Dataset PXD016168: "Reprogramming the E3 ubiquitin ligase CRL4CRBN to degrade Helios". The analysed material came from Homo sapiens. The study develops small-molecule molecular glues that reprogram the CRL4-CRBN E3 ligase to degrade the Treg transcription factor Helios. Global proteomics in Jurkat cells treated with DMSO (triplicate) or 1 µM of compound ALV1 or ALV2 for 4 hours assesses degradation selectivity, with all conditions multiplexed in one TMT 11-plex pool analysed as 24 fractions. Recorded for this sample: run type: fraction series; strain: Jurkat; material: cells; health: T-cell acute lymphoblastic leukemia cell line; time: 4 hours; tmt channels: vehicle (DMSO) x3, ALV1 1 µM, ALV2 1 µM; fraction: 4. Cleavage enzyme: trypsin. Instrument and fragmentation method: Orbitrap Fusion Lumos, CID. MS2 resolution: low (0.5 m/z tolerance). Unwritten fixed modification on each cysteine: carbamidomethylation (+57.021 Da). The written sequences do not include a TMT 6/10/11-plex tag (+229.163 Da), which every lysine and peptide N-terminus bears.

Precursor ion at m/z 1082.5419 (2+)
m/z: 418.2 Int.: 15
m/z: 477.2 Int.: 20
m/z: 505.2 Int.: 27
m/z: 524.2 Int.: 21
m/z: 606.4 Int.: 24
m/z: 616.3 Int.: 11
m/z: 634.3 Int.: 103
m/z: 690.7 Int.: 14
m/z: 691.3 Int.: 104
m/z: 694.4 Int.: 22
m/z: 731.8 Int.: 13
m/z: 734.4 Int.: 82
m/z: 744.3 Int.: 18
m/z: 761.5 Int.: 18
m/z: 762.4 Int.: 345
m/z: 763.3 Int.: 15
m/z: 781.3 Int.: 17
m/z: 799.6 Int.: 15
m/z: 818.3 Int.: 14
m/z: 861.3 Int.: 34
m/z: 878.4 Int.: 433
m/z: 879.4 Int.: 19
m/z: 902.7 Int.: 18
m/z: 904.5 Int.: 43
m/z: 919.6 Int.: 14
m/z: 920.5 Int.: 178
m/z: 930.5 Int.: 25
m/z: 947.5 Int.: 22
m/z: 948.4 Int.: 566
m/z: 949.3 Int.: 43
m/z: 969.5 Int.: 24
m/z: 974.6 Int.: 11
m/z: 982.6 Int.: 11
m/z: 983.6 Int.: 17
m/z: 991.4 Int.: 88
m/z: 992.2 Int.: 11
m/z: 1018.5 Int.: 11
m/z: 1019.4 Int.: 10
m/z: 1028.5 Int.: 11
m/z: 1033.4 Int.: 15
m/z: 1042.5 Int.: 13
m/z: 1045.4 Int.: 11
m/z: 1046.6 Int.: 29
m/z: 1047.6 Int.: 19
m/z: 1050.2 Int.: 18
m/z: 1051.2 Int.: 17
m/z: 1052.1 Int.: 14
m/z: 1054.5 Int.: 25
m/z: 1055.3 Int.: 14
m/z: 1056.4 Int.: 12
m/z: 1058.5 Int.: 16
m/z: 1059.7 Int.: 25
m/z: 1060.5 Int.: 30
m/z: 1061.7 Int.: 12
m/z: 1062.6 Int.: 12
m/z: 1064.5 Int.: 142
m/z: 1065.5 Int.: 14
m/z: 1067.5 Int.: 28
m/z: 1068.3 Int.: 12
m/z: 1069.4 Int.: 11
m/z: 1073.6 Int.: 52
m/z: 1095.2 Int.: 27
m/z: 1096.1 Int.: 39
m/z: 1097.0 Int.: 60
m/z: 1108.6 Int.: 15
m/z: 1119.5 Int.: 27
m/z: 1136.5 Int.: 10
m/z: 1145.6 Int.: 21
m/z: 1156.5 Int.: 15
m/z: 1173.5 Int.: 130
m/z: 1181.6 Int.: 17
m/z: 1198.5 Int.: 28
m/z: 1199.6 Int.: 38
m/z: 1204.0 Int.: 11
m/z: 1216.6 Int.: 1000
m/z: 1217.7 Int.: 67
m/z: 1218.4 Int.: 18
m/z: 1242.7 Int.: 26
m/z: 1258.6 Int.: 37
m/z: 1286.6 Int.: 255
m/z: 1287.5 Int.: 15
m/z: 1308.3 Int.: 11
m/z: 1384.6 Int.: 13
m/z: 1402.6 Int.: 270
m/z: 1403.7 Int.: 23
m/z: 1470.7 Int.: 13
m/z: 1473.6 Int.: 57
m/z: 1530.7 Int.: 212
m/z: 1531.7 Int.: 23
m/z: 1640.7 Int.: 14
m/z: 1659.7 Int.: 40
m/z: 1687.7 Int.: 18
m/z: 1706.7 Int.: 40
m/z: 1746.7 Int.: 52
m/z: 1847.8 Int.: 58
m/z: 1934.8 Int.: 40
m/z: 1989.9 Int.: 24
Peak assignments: 477.2 [a(3)] | 505.2 [b(3)] | 524.2 [y(4)] | 606.4 [a(4)] | 634.3 [b(4)] | 691.3 [b(5)] | 694.4 [y(6)] | 734.4 [a(6)] | 762.4 [b(6)] | 781.3 [y(7)] | 861.3 [y(8)-NH3] | 878.4 [y(8)] | 879.4 [y(8) isotope] | 920.5 [a(7)] | 930.5 [b(7)-H2O] | 948.4 [b(7)] | 949.3 [b(7) isotope] | 991.4 [y(9)] | 1073.6 [parent-H2O++] | 1119.5 [y(10)] | 1145.6 [a(9)] | 1173.5 [b(9)] | 1198.5 [y(11)-H2O] | 1199.6 [y(11)-NH3] | 1216.6 [y(11)] | 1217.7 [y(11) isotope] | 1258.6 [a(10)] | 1286.6 [b(10)] | 1287.5 [b(10) isotope] | 1402.6 [y(12)] | 1403.7 [y(12) isotope] | 1470.7 [b(12)] | 1473.6 [y(13)] | 1530.7 [y(14)] | 1531.7 [y(14) isotope] | 1659.7 [y(15)] | 1746.7 [y(16)] | 1847.8 [y(17)] | 1989.9 [b(17)]
Best hit: STSEGAWPQLPSGLSMMR (prob. 0.99)
Mods: only the fixed ones
Formula: C90[13C]4H151N24[15N]O29S2
Precursor mass error: +1.7 ppm
Intensity explained: 79%
Backbone bonds with an ion: 14 of 17
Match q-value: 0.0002
Source protein: Gasdermin-D (GSDMD, P57764)
Location: 250-267
Organism: Homo sapiens
Order not fixed by the main ion series: G13-L14, S15-M17